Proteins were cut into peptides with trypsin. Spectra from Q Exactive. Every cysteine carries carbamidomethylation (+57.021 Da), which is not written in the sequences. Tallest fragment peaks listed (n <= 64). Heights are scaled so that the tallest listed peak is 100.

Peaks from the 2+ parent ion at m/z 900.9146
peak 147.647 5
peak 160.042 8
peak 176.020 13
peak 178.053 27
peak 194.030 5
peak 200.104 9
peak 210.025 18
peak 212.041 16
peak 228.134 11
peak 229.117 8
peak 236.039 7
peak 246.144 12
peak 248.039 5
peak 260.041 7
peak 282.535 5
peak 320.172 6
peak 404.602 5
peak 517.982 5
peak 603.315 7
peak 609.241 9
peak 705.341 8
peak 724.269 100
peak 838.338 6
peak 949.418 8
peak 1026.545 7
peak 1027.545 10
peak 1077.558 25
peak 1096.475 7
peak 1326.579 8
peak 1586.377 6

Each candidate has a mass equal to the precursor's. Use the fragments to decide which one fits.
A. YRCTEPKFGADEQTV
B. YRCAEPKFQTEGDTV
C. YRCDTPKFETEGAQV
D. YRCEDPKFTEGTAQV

YRCEDPKFTEGTAQV, option D. The counts of b and y ions that match are 1 for A, 1 for B, 2 for C and 9 for D.

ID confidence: 99%
Ions assigned: 200.104 [int(AQ)], 228.134 [y2-H2O], 229.117 [y2-NH3], 246.144 [y2], 320.172 [b2], 603.315 [int(PKFTE)], 609.241 [b4], 705.341 [y7], 724.269 [b5], 949.418 [b7], 1077.558 [y10], 1096.475 [b8], 1326.579 [b10]